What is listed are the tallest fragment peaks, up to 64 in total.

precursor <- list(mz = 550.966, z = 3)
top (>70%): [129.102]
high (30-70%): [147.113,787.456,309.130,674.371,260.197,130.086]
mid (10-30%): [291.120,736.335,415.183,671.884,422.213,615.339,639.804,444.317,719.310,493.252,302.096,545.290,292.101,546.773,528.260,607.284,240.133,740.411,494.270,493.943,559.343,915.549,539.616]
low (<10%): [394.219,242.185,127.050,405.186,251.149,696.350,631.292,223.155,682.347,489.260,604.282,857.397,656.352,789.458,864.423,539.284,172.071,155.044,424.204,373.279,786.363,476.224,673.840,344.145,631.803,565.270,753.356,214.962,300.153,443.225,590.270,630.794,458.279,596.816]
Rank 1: GNHIANEKIDDAIIK, probability 0.99
Mods: none | Chemical formula: C71H119N21O24 | Calculated mass: 1649.8737 Da | Share of listed intensity explained: 87% | Backbone bonds with an ion: 12 of 14 | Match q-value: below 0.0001
Peak identities:
- y1-H2O, 129.10
- y1, 147.11
- y7, 787.46
- b3, 309.13
- y6, 674.37
- y2, 260.20
- y1-NH3, 130.09
- b3-H2O, 291.12
- b7, 736.34
- internal IDDA, 415.18
- y12^2, 671.88
- b4, 422.21
- y11^2, 615.34
- b12^2, 639.80
- y4, 444.32
- b7-NH3, 719.31
- b5, 493.25
- internal DDA, 302.10
- precursor-NH3^3, 545.29
- b3-NH3, 292.10
- b10^2, 546.77
- y13^2, 740.41
- y13^3, 493.94
- y5, 559.34
- y8, 915.55
- a4, 394.22
- y2-H2O, 242.19
- b4-NH3, 405.19
- internal HI, 251.15
- b13^2, 696.35
- b12-NH3^2, 631.29
- internal HI-CO, 223.16
- b9^2, 489.26
- b11^2, 604.28
- b8, 864.42
- b2, 172.07
- b2-NH3, 155.04
- b8-NH3^2, 424.20
- y3, 373.28
- b5-NH3, 476.22
- internal IDD, 344.15
- internal DAI, 300.15
- internal ANEK, 443.23
- b6-NH3, 590.27
- b12-H2O^2, 630.79
- y8^2, 458.28

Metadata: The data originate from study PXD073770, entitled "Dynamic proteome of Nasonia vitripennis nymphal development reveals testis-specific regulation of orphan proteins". The sample originates from Nasonia vitripennis. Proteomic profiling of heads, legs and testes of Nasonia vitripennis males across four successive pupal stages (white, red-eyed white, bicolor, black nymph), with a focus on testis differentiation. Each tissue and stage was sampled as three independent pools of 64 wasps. The protein sample was treated with trypsin for digestion. Spectra were acquired on Q Exactive HF.